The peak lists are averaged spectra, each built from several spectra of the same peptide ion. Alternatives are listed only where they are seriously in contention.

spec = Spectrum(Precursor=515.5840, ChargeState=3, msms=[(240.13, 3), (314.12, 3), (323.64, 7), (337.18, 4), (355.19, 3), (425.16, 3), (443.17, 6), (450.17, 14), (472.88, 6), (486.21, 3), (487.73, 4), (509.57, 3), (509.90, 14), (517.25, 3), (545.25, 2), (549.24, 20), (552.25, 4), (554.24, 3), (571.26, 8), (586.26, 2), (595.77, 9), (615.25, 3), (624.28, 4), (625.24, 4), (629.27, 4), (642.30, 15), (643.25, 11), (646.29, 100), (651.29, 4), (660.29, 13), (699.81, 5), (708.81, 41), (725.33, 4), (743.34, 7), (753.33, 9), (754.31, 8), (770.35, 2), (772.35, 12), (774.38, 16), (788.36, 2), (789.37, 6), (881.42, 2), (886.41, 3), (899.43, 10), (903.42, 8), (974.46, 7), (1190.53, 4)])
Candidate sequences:
- KPESEAEKPVC[+57.0215]DR (confident, 99%)
Mods: carbamidomethylation on C11
Elemental formula: C63H105N19O24S
Explained intensity: 86%
Bonds covered: 10 of 12
Residues the ladder does not order: C11-R13
Matched peaks: y3 (450.17), y4 (549.24), y5 (646.29), y5^2+ (323.64), y6 (774.38), y7 (903.42), y8 (974.46), y8^2+ (487.73), y9^2+ (552.25), y10 (1190.53), y10^2+ (595.77), y11^2+ (660.29), y12^2+ (708.81), y12^3+ (472.88), b3 (355.19), b5 (571.26), b6 (642.30), b8 (899.43), y5-NH3 (629.27), y11-H2O^2+ (651.29), y12-H2O^2+ (699.81), b3-H2O (337.18), b5-NH3 (554.24), b6-H2O (624.28), b7-H2O (753.33), b7-NH3 (754.31), b8-H2O (881.42), precursor-H2O^3+ (509.57), precursor-NH3^3+ (509.90), int PES (314.12), int PESE (443.17), int PESEAE (643.25)

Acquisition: Sample species: Zea mays. Which fragmentation method? CID.